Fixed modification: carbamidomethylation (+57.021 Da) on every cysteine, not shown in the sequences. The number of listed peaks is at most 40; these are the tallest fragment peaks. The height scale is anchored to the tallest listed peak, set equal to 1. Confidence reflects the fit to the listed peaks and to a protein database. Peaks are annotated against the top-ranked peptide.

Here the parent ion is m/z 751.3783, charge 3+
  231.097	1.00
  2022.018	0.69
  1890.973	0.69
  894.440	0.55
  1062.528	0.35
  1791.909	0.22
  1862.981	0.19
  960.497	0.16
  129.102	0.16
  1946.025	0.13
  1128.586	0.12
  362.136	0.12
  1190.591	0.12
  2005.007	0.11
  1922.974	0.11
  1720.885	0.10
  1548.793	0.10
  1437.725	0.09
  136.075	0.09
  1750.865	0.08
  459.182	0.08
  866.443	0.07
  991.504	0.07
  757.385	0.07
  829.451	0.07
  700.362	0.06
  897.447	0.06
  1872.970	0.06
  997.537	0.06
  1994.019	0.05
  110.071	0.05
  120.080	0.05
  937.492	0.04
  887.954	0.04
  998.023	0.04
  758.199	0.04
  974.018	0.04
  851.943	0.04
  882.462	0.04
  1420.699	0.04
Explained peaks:
231.097 y2+ +PD
362.136 y3+ +M
1190.591 y11+
459.182 b5+
700.362 b7+ +KI
757.385 b8+ +G
894.440 b9+ +H
991.504 b10+ +P
1062.528 b11+ +A
1420.699 b14+ +PNF
1548.793 b15+ +K
1720.885 b17+ +AT
1791.909 b18+ +A
1890.973 b19+ +V
2022.018 b20+ +M
851.943 b17-H2O++
887.954 b18-NH3++
1872.970 b19-H2O+
937.492 b19-NH3++
2005.007 b20-NH3+
866.443 a9+
1862.981 a19+
1994.019 a20+
110.071 immonium H
120.080 immonium F
Sequence: [Acetyl]-SSGNAKIGHPAPNFKATAVMPD
Certainty: 99%
Molecular formula: C98H154N28O31S
Monoisotopic mass: 2251.1056 Da
Error: +3.3 ppm
Cleavages seen: 12 of 21
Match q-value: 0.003
Protein match: Peroxiredoxin-1 (PRDX1, Q06830)
Precursor neutral mass: 2251.113 Da

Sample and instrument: Sample details: organism: Homo sapiens infected with Mycobacterium bovis BCG; strain: THP-1; material: macrophage-like cells (PMA-differentiated); treatment: infection with BCG-GFP; extract: HLA class I-bound peptides (W6/32 immunoprecipitation); fraction: pooled even HPLC fractions. No protease was added before measurement. Acquired on Orbitrap Fusion Lumos.